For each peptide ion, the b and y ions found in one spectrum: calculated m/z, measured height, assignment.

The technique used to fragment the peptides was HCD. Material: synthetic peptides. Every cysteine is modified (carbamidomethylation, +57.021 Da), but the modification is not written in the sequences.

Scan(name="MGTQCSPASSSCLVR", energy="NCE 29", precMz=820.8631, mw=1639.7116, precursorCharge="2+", peaks={
    976.488: (1000, "y9"),
    1063.520: (505, "y10"),
    1223.551: (408, "y11"),
    808.398: (146, "y7"),
    721.366: (121, "y6"),
    175.119: (97, "y1"),
    879.435: (80, "y8"),
    418.175: (79, "b4"),
    578.206: (69, "b5"),
    634.334: (68, "y5"),
    665.238: (56, "b6"),
    290.117: (47, "b3"),
    1351.609: (46, "y12"),
    274.187: (42, "y2"),
    488.748: (42, "y9^2"),
    189.069: (30, "b2"),
    726.832: (22, "y13^2"),
    387.271: (18, "y3")
})

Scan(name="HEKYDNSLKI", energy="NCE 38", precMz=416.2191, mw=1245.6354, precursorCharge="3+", peaks={
    267.109: (1000, "b2"),
    260.197: (835, "y2"),
    132.102: (613, "y1"),
    673.294: (219, "b5"),
    558.267: (160, "b4"),
    395.204: (153, "b3"),
    337.151: (125, "b5^2"),
    874.369: (83, "b7"),
    279.637: (65, "b4^2"),
    394.172: (65, "b6^2"),
    787.337: (63, "b6"),
    437.688: (63, "b7^2"),
    852.446: (46, "y7")
})

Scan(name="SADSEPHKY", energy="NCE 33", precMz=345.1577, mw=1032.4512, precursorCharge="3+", peaks={
    544.288: (1000, "y4"),
    310.176: (965, "y2"),
    159.076: (760, "b2"),
    447.235: (597, "y3"),
    182.081: (299, "y1"),
    272.648: (189, "y4^2"),
    760.362: (138, "y6"),
    438.198: (95, "y7^2"),
    875.389: (94, "y7"),
    673.330: (82, "y5"),
    274.103: (73, "b3")
})

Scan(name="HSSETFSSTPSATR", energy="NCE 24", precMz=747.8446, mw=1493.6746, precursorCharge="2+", peaks={
    225.098: (1000, "b2"),
    1270.591: (818, "y12"),
    1357.623: (476, "y13"),
    806.400: (371, "y8"),
    531.289: (328, "y5"),
    1054.516: (297, "y10"),
    953.469: (291, "y9"),
    441.173: (222, "b4"),
    719.368: (186, "y7"),
    689.289: (176, "b6"),
    1183.559: (157, "y11"),
    542.221: (154, "b5"),
    964.401: (153, "b9"),
    632.336: (147, "y6"),
    776.321: (81, "b7"),
    312.130: (72, "b3"),
    863.353: (66, "b8"),
    175.119: (51, "y1"),
    276.167: (41, "y2"),
    679.315: (39, "y13^2"),
    1219.523: (31, "b12")
})